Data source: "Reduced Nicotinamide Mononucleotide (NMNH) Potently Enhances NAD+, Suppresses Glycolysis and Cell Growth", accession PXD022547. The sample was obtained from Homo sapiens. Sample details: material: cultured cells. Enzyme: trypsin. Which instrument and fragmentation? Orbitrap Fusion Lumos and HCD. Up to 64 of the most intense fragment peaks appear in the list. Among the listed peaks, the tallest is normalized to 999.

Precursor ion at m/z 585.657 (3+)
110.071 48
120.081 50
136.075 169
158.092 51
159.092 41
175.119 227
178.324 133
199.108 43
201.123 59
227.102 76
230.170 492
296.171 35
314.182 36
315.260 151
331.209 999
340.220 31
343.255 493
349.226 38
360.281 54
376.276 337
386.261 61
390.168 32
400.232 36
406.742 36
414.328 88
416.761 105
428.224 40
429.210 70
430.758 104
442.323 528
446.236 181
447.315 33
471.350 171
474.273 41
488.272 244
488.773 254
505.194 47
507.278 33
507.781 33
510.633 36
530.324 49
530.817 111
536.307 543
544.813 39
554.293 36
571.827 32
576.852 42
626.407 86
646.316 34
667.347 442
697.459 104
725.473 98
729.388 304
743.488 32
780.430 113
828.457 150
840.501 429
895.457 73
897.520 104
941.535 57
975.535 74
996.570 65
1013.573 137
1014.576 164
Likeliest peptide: LK(+229.16)PEYDIMC(+57.02)K(+229.16) (99%)
Formula: C73[13C]8H133N15[15N]2O21S2
Intensity explained: 35%
Bond coverage: 7 of 9
Source protein: Obg-like ATPase 1 (OLA1, Q9NTK5)
Ions assigned: 376.276 -> y(1) | 536.307 -> y(2) | 667.347 -> y(3) | 780.430 -> y(4) | 895.457 -> y(5) | 471.350 -> b(2) | 349.226 -> b(4)^2+ | 430.758 -> b(5)^2+ | 975.535 -> b(6) | 488.272 -> b(6)^2+ | 544.813 -> b(7)^2+ | 340.220 -> b(4)-H2O^2+ | 390.168 -> int. PEY | 505.194 -> int. PEYD | 136.075 -> immonium Y | 230.170 -> tag ion | 488.773 -> b(6)^2+ iso1